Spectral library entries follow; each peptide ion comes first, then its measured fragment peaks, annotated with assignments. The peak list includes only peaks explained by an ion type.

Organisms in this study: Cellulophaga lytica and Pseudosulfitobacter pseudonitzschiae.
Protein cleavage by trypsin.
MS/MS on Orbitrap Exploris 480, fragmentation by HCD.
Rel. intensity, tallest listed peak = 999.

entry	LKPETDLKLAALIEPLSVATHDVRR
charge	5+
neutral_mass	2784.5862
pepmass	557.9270
m/e, abundance, annotation
102.055, 129, Imm-E
175.119, 55, y(1)
183.149, 67, internal PL-CO
201.123, 34, internal LS
211.145, 41, internal PL
215.649, 50, y(3)^2+
227.102, 31, internal PE
242.187, 129, b(2)
417.570, 318, y(11)^3+
427.734, 101, y(7)^2+
430.292, 37, y(3)
477.268, 83, y(8)^2+
512.271, 53, y(9)-NH3^2+
520.783, 550, y(9)^2+
577.324, 208, y(10)^2+
590.848, 90, b(11)^2+
617.347, 55, y(11)-NH3^2+
625.852, 999, y(11)^2+
647.395, 220, b(12)^2+
681.369, 134, y(12)-H2O^2+
684.348, 37, b(6)
690.370, 162, y(12)^2+
703.934, 79, b(13)^2+
746.916, 65, y(13)^2+
768.449, 63, b(14)^2+
797.439, 43, b(7)
1052.603, 130, b(20)^2+
Estimated confidence: 99%